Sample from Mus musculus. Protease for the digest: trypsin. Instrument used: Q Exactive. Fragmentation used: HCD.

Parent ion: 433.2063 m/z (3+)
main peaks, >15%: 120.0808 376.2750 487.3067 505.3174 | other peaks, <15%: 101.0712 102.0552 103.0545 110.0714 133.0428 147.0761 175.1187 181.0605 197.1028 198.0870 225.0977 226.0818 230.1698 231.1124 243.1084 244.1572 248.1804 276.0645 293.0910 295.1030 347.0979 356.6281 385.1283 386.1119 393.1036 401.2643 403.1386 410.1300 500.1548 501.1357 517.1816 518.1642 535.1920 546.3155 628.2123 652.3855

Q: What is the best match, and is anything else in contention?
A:
1. QNC[+57.0215]DQFEK[+229.1629]	very strong

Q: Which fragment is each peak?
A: 101.0712 = a1, 102.0552 = Imm-E, 120.0808 = Imm-F, 133.0428 = Imm-C(cam), 225.0977 = b2-H2O, 226.0818 = b2-NH3, 230.1698 = cleaved tag, 243.1084 = b2, 244.1572 = y2-H2O++, 276.0645 = int(C[+57.0215]D), 376.2750 = y1, 385.1283 = b3-H2O, 386.1119 = b3-NH3, 403.1386 = b3, 487.3067 = y2-H2O, 500.1548 = b4-H2O, 501.1357 = b4-NH3, 505.3174 = y2, 518.1642 = b4, 628.2123 = b5-H2O, 652.3855 = y3